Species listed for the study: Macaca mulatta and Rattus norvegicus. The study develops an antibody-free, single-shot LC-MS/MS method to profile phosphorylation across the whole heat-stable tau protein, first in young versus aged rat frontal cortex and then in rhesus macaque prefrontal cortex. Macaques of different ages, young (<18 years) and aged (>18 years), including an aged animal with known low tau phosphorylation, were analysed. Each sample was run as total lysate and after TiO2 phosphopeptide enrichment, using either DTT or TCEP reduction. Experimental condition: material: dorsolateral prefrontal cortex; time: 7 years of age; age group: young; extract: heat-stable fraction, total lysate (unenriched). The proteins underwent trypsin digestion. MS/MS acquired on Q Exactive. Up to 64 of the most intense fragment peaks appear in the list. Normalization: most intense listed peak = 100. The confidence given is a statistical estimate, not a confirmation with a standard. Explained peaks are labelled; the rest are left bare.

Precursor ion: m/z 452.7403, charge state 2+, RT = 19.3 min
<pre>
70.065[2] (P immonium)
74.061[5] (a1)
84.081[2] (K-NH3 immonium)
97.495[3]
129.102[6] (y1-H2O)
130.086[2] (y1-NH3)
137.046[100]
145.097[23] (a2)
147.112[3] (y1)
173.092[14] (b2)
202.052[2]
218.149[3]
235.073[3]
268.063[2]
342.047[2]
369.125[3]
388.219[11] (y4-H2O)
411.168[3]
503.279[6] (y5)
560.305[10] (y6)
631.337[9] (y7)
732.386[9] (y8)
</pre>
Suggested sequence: TATAGPGTTK
Estimated confidence: secure, 99%
Mods: none
Theoretical neutral mass: 903.4662 Da
Explained intensity: 46%
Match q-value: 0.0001
Order not fixed by the main ion series: T1-A2, P6-T9